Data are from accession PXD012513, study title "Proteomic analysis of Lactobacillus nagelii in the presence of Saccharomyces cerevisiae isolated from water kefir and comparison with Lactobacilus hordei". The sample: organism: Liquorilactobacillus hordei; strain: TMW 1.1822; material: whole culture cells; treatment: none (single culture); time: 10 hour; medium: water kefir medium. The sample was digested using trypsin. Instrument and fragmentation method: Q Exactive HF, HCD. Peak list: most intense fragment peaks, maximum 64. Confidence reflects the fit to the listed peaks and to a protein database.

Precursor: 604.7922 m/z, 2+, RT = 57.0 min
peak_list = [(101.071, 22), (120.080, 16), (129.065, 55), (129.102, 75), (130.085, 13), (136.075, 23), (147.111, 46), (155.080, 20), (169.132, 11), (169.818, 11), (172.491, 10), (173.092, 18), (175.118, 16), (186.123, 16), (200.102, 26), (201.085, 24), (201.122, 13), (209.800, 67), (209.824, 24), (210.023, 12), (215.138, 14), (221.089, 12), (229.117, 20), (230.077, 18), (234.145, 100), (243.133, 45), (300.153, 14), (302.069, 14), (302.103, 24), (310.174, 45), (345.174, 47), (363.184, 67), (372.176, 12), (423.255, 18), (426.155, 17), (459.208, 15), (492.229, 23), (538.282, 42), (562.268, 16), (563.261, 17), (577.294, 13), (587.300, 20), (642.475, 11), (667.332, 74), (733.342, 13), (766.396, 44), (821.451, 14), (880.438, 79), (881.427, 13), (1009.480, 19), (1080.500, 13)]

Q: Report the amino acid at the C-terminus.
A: Lysine (K).

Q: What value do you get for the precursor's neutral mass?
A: 1207.570 Da [(m/z − 1.00728) × 2].

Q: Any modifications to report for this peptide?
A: None to report.

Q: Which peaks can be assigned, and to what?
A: 147.111 [y1], 310.174 [y2], 423.255 [y3], 538.282 [y4], 667.332 [y5], 766.396 [y6], 880.438 [y7], 1009.480 [y8], 1080.500 [y9], 129.065 [b2], 200.102 [b3], 129.102 [y1-18], 130.085 [y1-17], 426.155 [b5-17], 101.071 [a2], 136.075 [immonium Y]

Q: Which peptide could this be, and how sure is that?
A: AGAENVEDLYK
Match probability: 0.99

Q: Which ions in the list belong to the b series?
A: b2 and b3.

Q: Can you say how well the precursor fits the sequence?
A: Calc. m/z 604.7933, error -1.8 ppm.

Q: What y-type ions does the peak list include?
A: y1, y2, y3, y4, y5, y6, y7, y8 and y9.

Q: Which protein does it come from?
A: Small ribosomal subunit protein bS20 (rpsT, A0A3Q8CT14, Liquorilactobacillus hordei), residues 41 to 51.